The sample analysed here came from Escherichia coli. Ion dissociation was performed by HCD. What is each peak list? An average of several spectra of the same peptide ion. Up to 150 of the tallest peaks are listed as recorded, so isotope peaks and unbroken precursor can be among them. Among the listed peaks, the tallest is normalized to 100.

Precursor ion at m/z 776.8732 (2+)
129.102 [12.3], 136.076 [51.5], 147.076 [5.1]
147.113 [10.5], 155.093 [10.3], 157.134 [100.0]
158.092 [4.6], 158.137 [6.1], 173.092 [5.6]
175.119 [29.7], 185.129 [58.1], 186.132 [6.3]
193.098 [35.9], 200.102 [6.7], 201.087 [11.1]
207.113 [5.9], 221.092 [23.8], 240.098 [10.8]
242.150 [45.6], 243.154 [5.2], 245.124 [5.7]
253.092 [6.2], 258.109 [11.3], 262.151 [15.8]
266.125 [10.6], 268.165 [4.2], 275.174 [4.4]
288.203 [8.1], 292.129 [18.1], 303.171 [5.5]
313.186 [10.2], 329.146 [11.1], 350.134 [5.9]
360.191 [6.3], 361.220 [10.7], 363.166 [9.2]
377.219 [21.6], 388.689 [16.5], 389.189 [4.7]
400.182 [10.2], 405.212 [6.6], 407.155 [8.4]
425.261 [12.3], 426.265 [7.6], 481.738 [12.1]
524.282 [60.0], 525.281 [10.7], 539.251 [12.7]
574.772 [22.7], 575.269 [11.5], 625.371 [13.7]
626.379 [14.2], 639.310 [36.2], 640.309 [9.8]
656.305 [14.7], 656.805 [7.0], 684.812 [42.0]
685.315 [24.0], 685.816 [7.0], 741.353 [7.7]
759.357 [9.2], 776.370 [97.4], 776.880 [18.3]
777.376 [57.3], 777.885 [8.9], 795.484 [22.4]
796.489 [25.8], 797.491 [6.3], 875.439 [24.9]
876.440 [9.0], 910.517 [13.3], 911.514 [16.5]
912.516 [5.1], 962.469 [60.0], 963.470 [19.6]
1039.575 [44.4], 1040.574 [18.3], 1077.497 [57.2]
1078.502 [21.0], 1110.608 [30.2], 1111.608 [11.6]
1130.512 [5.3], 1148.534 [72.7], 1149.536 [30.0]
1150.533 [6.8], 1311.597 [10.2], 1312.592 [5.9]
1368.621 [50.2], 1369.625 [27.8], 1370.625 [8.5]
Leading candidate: AIGYADSVHDYVSR
Match confidence: 99%
Modified residues: none | Molecular formula: C68H101N19O23 | Calculated monoisotopic mass: 1551.7318 Da | Bond coverage: 12 of 13 | Protein: Bacterioferritin (bfr, P0ABD3) | Residues: 104-117 | Taxon: Escherichia coli | Order not shown by the fragments: V8-H9
Interpreted peaks:
157.134 → a2+
1148.534 → y10+
524.282 → y4+
962.469 → y8+
185.129 → b2+
1077.497 → y9+
136.076 → imm(Y)
1368.621 → y12+
242.150 → b3+
684.812 → y12++
639.310 → y5+
193.098 → internal GY-CO
1149.536 → y10+ M+1
175.119 → y1+
1369.625 → y12+ M+1
875.439 → y7+
685.315 → y12++ M+1
221.092 → internal GY
574.772 → y10++
377.219 → a4+
1078.502 → y9+ M+1
963.470 → y8+ M+1
776.880 → precursor++
292.129 → internal GYA
262.151 → y2+
656.305 → y11++
539.251 → y9++
481.738 → y8++
575.269 → y10++ M+1
361.220 → y3+
525.281 → y4+ M+1
1311.597 → y11+
640.309 → y5+ M+1
876.440 → y7+ M+1
1370.625 → y12+ M+2
407.155 → internal GYAD
741.353 → y13++
656.805 → y11++ M+1
685.816 → y12++ M+2
1150.533 → y10+ M+2
405.212 → b4+
186.132 → b2+ M+1
253.092 → internal HD
158.137 → a2+ M+1
350.134 → internal YAD
1312.592 → y11+ M+1
245.124 → y2-NH3+
243.154 → b3+ M+1
158.092 → y1-NH3+